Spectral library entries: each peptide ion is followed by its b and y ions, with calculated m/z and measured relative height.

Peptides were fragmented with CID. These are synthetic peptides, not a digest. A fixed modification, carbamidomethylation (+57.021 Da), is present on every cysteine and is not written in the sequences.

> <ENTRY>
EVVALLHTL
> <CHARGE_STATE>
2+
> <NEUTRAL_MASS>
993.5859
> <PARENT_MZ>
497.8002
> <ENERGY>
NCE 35
m/z (Th)|int|Annotation
229.118|12|b_2
233.150|9|y_2
242.150|1|y_4(2+)
298.692|1|y_5(2+)
328.187|7|b_3
334.211|2|y_6(2+)
370.208|31|y_3
383.745|33|y_7(2+)
399.224|8|b_4
432.253|15|b_8(2+)
433.279|2|y_8(2+)
483.293|100|y_4
512.308|9|b_5
596.377|69|y_5
625.392|8|b_6
667.414|38|y_6
762.451|7|b_7
766.482|24|y_7
863.499|7|b_8
865.551|1|y_8
//

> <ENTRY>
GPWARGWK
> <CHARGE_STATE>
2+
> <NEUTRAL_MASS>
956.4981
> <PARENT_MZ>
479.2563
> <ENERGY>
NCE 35
m/z (Th)|int|Annotation
147.113|13|y_1
155.081|11|b_2
309.180|1|y_5(2+)
313.164|7|b_6(2+)
333.192|6|y_2
341.161|19|b_3
390.214|16|y_3
402.219|37|y_6(2+)
406.204|25|b_7(2+)
412.198|13|b_4
450.746|69|y_7(2+)
546.315|15|y_4
568.299|20|b_5
617.352|63|y_5
625.320|10|b_6
803.431|54|y_6
811.400|100|b_7
900.484|1|y_7
//

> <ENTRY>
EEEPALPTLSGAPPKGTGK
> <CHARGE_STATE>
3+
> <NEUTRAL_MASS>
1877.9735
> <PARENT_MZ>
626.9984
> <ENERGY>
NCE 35
m/z (Th)|int|Annotation
204.134|1|y_2
245.653|1|y_5(2+)
259.092|1|b_2
294.179|1|y_6(2+)
305.182|1|y_3
342.706|2|y_7(2+)
362.203|1|y_4
378.224|1|y_8(2+)
388.135|2|b_3
406.735|1|y_9(2+)
450.251|2|y_10(2+)
485.188|1|b_4
490.298|1|y_5
506.793|1|y_11(2+)
556.225|1|b_5
557.317|3|y_12(2+)
587.351|1|y_6
605.843|100|y_13(2+)
662.385|31|y_14(2+)
669.309|1|b_6
684.404|1|y_7
697.904|10|y_15(2+)
746.430|83|y_16(2+)
755.441|1|y_8
766.362|1|b_7
810.951|14|y_17(2+)
812.462|1|y_9
866.941|2|b_18(2+)
867.409|1|b_8
875.473|1|y_18(2+)
899.495|1|y_10
1012.579|1|y_11
1067.526|1|b_10
1113.626|1|y_12
1124.547|1|b_11
//

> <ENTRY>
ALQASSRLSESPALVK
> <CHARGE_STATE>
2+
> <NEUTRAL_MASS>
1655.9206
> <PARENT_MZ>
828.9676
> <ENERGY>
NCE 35
m/z (Th)|int|Annotation
246.181|5|y_2
313.187|4|b_3
359.265|8|y_3
384.224|24|b_4
414.240|2|b_8(2+)
430.302|3|y_4
471.256|16|b_5
472.277|9|y_9(2+)
522.278|3|b_10(2+)
527.355|33|y_5
550.327|5|y_10(2+)
558.288|8|b_6
565.794|15|b_11(2+)
614.320|61|b_12(2+)
614.387|61|y_6
637.359|6|y_12(2+)
649.839|45|b_13(2+)
706.381|24|b_14(2+)
714.389|46|b_7
736.907|22|y_14(2+)
743.430|20|y_7
755.915|33|b_15(2+)
793.449|32|y_15(2+)
830.462|1|y_8
914.505|21|b_9
943.546|12|y_9
1043.548|100|b_10
1099.647|12|y_10
1130.580|88|b_11
1186.679|11|y_11
1227.633|6|b_12
1273.711|9|y_12
1298.670|43|b_13
1344.748|10|y_13
1411.754|70|b_14
1472.807|2|y_14
1510.822|57|b_15
//

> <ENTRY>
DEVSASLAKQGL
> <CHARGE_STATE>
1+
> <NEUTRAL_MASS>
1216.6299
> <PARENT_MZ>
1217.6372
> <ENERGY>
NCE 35
m/z (Th)|int|Annotation
344.145|1|b_3
431.177|1|b_4
445.277|13|y_4
502.214|1|b_5
516.314|13|y_5
589.246|2|b_6
629.398|5|y_6
702.330|6|b_7
716.430|10|y_7
773.368|20|b_8
787.467|4|y_8
874.499|11|y_9
901.463|5|b_9
973.568|14|y_10
1029.521|100|b_10
1086.543|18|b_11
1102.610|18|y_11
//

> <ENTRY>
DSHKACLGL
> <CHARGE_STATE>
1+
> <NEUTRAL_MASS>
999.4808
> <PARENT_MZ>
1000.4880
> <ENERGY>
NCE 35
m/z (Th)|int|Annotation
302.207|1|y_3
340.125|4|b_3
462.238|1|y_4
468.220|19|b_4
533.275|1|y_5
539.257|26|b_5
661.370|24|y_6
699.288|25|b_6
798.429|30|y_7
812.372|100|b_7
869.393|40|b_8
885.461|40|y_8
//